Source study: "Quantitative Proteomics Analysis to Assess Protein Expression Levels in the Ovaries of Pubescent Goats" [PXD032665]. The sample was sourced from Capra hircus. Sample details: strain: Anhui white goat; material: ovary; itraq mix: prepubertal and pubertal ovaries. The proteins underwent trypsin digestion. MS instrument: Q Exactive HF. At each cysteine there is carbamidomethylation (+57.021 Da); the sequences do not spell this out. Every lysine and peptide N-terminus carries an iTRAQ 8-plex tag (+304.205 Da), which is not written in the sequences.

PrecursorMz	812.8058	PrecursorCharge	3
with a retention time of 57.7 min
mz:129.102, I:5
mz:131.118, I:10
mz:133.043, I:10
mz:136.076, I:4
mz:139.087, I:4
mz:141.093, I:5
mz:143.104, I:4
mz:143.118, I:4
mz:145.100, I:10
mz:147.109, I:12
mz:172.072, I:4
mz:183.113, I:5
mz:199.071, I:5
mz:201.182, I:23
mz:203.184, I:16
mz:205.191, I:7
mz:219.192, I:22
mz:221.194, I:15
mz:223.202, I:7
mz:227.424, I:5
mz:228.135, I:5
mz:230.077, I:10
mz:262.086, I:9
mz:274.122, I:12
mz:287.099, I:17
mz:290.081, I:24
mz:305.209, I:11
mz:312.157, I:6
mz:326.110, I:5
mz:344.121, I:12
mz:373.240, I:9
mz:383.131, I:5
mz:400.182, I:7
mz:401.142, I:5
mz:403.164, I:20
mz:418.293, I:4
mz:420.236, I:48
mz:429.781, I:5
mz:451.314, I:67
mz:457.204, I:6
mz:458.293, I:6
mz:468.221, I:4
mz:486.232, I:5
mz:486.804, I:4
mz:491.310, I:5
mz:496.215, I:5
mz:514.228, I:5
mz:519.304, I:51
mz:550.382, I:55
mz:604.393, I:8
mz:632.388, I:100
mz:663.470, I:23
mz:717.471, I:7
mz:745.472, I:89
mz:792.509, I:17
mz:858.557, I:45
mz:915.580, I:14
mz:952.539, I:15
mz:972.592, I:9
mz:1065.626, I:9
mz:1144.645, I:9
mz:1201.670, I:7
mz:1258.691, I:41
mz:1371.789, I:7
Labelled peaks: 632.39 b3 | 745.47 b4 | 451.31 y1 | 550.38 y2 | 519.30 b2 | 420.24 b1 | 858.56 b5 | 1258.69 b11 | 290.08 internal CE | 663.47 y3 | 403.16 internal LCE | 287.10 internal GGGD | 792.51 y4 | 952.54 y5 | 915.58 b6 | 274.12 internal LC | 305.21 tag ion | 133.04 immonium C(cam) | 230.08 internal GGD | 262.09 internal CE-CO | 1065.63 y6 | 1144.65 b9 | 972.59 b7 | 604.39 a3 | 1201.67 b10 | 1371.79 b12 | 491.31 a2 | 228.14 internal LGG | 172.07 internal GGG
Putative IDs:
* DVLILGGGDGGILCEIVK	0.99
Chemical formula: C94[13C]14H186N26[15N]2O32S
Share of listed intensity explained: 74%
Bonds covered: 16 of 17
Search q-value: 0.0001
Protein match: Spermine synthase (SMS, A0A452DU00)
Location: 186-203
Stretches of unproven order: G8-D9